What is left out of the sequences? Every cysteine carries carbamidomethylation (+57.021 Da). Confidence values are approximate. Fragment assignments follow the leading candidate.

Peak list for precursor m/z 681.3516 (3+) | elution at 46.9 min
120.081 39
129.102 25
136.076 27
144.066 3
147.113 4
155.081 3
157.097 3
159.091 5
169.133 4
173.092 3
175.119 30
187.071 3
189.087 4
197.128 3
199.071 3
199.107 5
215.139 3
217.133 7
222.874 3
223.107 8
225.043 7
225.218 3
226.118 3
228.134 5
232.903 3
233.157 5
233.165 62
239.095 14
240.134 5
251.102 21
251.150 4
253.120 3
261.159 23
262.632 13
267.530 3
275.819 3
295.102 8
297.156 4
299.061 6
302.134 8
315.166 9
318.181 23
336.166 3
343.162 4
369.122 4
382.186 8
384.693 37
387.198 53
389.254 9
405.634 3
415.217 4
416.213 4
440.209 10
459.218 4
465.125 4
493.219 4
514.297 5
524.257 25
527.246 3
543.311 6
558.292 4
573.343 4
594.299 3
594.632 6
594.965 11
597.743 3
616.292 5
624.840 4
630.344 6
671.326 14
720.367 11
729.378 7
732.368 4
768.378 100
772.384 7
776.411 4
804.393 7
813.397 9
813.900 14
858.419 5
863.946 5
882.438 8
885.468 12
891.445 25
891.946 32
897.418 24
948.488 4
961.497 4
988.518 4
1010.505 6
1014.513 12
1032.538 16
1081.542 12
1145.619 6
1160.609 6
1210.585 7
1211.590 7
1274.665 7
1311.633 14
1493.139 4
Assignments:
ion	m/z
y1 +R	175.119
y3 +PD	387.198
y4 +H	524.257
y4 2+	262.632
y5 +F	671.326
y5 2+	336.166
y6 +P	768.378
y6 2+	384.693
y7 +E	897.418
y8 +L	1010.505
y9 +A	1081.542
y10 +E	1210.585
y11 +T	1311.633
y12 2+ +K	720.367
y14 2+ +GE	813.397
y16 2+ +GV	891.445
y16 3+	594.632
b2 +FL	261.159
b3 +G	318.181
b9	961.497
b10 +A	1032.538
b11 +L	1145.619
b12 +E	1274.665
y7-H2O 2+	440.209
y14-H2O 2+	804.393
y16-H2O 2+	882.438
a2	233.165
int. GV-CO	129.102
int. GV	157.097
int. GE	187.071
int. GEK-H2O	297.156
int. TEA	302.134
int. GEK	315.166
int. GVGE	343.162
int. PFH	382.186
int. TEAL	415.217
int. GEKT	416.213
imm(F)	120.081
y16 3+ isotope	594.965
y14 2+ isotope	813.900
y16 2+ isotope	891.946
y10 isotope	1211.590
Possible peptides:
* FLGVGEKTEALEPFHPDR - high
PTMs: none
Calculated mass: 2041.0269 Da
Share of listed intensity explained: 69%
Bond coverage: 14 of 17
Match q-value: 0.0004
Protein match: Signal recognition particle protein (ffh, P0AGD9)
Measured neutral mass: 2041.033 Da

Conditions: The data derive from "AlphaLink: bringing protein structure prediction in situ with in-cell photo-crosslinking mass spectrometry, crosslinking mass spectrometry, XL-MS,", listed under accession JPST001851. Sample organism: Escherichia coli. The sample: run type: fraction series; strain: K12; material: cells; treatment: photo-leucine labelling and in-cell UV crosslinking; dose: 0.75 mM photo-leucine; time: 22 h growth; medium: M9 minimal medium with 0.2% glucose; extract: membrane fraction, crosslinked peptides enriched by SCX and SEC; fraction: SCX20_SEC10. Digested with trypsin. Spectra from Orbitrap Fusion Lumos.